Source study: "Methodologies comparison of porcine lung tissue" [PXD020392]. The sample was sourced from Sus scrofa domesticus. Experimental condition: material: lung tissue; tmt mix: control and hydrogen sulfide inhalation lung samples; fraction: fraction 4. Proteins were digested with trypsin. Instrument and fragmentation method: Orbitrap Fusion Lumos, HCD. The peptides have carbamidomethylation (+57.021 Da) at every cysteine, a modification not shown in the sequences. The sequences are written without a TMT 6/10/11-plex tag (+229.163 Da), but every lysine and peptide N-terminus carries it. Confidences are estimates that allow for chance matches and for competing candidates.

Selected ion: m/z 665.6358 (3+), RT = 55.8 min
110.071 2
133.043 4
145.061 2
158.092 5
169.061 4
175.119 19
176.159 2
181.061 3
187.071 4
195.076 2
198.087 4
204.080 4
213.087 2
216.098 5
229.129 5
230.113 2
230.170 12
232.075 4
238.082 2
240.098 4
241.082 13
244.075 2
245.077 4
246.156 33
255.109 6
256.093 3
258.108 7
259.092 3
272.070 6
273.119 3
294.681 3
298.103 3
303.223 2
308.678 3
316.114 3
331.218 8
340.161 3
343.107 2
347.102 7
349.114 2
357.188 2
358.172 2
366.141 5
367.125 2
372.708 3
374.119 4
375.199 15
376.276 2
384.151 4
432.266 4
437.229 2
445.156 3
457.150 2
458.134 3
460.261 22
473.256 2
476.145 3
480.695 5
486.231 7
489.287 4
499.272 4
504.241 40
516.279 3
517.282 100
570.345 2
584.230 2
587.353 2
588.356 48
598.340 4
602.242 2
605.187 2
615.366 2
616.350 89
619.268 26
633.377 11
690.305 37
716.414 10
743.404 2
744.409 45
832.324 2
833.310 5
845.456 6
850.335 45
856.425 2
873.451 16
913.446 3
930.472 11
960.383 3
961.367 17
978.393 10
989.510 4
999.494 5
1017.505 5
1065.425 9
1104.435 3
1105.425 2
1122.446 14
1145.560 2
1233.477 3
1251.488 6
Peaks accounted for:
ion	m/z
y_1	175.119
y_2	246.156
y_3	375.199
y_4	504.241
y_5	619.268
y_6	690.305
y_7	850.335
y_8	978.393
y_9	1065.425
y_10	1122.446
y_11	1251.488
b_1	331.218
b_2	460.261
b_3	517.282
b_4	616.350
b_5	744.409
b_6	873.451
b_7	930.472
b_8	1017.505
b_9	1145.560
y_1-NH3	158.092
y_2-NH3	229.129
y_3-H2O	357.188
y_3-NH3	358.172
y_4-H2O	486.231
y_5-NH3	602.242
y_7-H2O	832.324
y_7-NH3	833.310
y_8-H2O	960.383
y_8-NH3	961.367
y_8-H2O++	480.695
y_10-H2O	1104.435
y_10-NH3	1105.425
y_11-H2O	1233.477
b_3-H2O	499.272
b_4-H2O	598.340
b_6-NH3	856.425
b_7-NH3	913.446
b_8-H2O	999.494
a_1	303.223
a_2	432.266
a_3	489.287
a_4	588.356
a_5	716.414
a_6	845.456
a_8	989.510
int GS	145.061
int EG-H2O	169.061
int EG	187.071
int SQ-H2O	198.087
int CA-CO	204.080
int SQ	216.098
int QE-CO	230.113
int CA	232.075
int QE-H2O	240.098
int EE-H2O	241.082
int DE	245.077
int GSQ-H2O	255.109
int QE	258.108
int EE	259.092
int GSQ	273.119
int ADE-H2O	298.103
int ADE	316.114
int CAD	347.102
int DEE	374.119
int ADEE	445.156
int CADE	476.145
Imm-C(cam)	133.043
cleaved tag	230.170
Sequence: TEGVQEGSQCADEEAR [99%]
Elemental formula: C75[13C]4H128N23[15N]O34S; Calculated monoisotopic mass: 1993.8850 Da; Error: +0.3 ppm; Share of listed intensity explained: 90%; Bonds covered: 15 of 15; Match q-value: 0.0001; Precursor neutral mass: 1993.886 Da; Order taken from the database: none